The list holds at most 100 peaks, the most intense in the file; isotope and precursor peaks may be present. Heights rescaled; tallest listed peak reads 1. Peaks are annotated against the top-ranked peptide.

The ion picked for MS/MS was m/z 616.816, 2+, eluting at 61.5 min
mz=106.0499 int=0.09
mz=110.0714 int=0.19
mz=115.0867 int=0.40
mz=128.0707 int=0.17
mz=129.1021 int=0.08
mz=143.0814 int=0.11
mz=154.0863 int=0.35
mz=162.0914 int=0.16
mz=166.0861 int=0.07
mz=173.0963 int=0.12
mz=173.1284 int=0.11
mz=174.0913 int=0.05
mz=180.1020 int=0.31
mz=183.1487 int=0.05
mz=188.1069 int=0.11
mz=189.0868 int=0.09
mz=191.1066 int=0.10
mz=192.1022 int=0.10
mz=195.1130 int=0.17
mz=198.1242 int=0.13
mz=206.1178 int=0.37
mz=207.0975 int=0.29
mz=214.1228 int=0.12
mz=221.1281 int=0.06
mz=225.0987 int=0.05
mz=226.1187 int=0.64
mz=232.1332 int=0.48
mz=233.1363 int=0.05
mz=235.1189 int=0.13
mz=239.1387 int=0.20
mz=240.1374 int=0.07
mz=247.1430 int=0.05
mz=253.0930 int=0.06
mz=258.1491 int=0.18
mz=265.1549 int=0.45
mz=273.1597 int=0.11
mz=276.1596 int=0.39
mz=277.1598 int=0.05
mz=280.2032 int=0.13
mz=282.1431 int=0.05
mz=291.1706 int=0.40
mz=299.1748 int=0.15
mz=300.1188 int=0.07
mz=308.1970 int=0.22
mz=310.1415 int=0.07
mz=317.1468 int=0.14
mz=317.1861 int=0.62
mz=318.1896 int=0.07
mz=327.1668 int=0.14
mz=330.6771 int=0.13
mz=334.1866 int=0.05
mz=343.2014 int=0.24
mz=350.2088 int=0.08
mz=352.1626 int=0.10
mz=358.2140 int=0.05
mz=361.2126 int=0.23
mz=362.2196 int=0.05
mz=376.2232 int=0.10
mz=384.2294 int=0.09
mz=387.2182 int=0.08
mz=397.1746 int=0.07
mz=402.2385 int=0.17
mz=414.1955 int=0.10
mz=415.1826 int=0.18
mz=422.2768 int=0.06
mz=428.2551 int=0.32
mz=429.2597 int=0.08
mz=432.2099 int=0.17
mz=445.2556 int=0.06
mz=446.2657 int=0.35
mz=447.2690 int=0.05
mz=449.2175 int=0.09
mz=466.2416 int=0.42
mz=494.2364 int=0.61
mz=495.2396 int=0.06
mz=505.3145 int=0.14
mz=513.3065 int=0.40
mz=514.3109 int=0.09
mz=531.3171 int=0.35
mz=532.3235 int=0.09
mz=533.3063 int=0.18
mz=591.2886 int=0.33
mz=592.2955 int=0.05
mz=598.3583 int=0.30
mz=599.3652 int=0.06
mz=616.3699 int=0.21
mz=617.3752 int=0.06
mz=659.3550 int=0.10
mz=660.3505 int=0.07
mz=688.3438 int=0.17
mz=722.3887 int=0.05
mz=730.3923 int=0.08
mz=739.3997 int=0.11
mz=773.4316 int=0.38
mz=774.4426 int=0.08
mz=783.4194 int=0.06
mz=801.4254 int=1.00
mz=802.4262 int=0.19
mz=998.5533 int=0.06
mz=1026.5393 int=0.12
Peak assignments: y(1) (106.0499), imm(H) (110.0714), a(2) (115.0867), b(2) (143.0814), y(2)-H2O (189.0868), y(2) (207.0975), int. PPL (308.1970), y(3)-H2O (317.1468), int. PQT (327.1668), int. VDH (352.1626), y(4)-H2O (414.1955), y(4)-NH3 (415.1826), y(4) (432.2099), int. HPPL (445.2556), int. VDHP (449.2175), a(5) (466.2416), b(5) (494.2364), b(5) iso1 (495.2396), int. PPLPQ (533.3063), b(6) (591.2886), b(6) iso1 (592.2955), a(7) (660.3505), b(7) (688.3438), y(7) (739.3997), a(8) (773.4316), b(8)-H2O (783.4194), b(8) (801.4254), b(8) iso1 (802.4262), b(10) (1026.5393)
Putative peptide: AAVDHPPLPQTS
Chance of being right: 0.99
Molecular formula: C54H85N15O18 | Share of listed intensity explained: 35% | Cleavages seen: 7 of 11 | Species: Homo sapiens

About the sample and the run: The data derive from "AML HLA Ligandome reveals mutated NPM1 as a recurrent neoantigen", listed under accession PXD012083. The sample comes from Homo sapiens. Experimental condition: material: peripheral blood mononuclear cells; clinical group: acute myeloid leukemia; extract: HLA-bound peptides (immunoprecipitation). The peptides were measured without protease digestion. MS2 fragmentation method: HCD.